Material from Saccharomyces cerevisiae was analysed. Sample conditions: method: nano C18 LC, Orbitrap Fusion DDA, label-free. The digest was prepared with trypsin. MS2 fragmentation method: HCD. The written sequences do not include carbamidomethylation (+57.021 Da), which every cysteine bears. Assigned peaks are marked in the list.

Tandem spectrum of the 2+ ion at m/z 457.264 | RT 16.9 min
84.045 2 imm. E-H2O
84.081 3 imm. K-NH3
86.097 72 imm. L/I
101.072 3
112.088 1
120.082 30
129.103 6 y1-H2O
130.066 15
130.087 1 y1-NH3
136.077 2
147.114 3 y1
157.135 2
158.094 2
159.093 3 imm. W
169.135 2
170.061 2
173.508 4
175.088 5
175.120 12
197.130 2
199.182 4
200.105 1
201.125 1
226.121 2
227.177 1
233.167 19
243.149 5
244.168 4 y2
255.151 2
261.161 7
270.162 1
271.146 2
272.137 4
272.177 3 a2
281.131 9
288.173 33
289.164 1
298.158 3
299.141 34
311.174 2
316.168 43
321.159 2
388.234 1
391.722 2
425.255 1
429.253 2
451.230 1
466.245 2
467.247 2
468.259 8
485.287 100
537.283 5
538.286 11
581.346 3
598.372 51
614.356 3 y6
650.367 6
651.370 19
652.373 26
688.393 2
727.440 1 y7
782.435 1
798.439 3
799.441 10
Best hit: WLIEGAPK
Certainty: 90%
Competing matches: none in contention
Monoisotopic mass: 912.5069 Da | Matched intensity: 17% | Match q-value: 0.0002 | Protein's organism: Saccharomyces cerevisiae | Neutral mass: 912.513 Da | Order taken from the database: I3-A6